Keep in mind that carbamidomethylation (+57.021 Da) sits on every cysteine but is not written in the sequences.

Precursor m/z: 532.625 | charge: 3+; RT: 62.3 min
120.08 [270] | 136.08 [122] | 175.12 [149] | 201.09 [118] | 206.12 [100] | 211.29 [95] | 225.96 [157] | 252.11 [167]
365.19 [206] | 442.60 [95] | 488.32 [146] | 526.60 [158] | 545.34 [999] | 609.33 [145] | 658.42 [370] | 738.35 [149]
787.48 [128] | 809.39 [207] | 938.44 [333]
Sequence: GGHLPFEAEIGSLIR - 0.99
Molecular formula: C72H114N20O21; Calculated mass: 1594.8467 Da; Measured neutral mass: 1594.853 Da; Order not fixed by the main ion series: G1-H3, P5-F6, S12-I14
Identified fragments:
120.08 F immonium
175.12 y1
201.09 EA internal
252.11 b3
365.19 b4
488.32 y4
545.34 y5
609.33 b6
658.42 y6
738.35 b7
787.48 y7
809.39 b8
938.44 b9

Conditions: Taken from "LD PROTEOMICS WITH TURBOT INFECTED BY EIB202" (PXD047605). Species sampled: Scophthalmus maximus. Sample conditions: material: liver lipid droplets; time: 48 hours post-injection; treatment: PBS injection (control). The peptides come from proteins digested with trypsin. For these measurements the instrument was Q Exactive HF and fragmentation was done by HCD.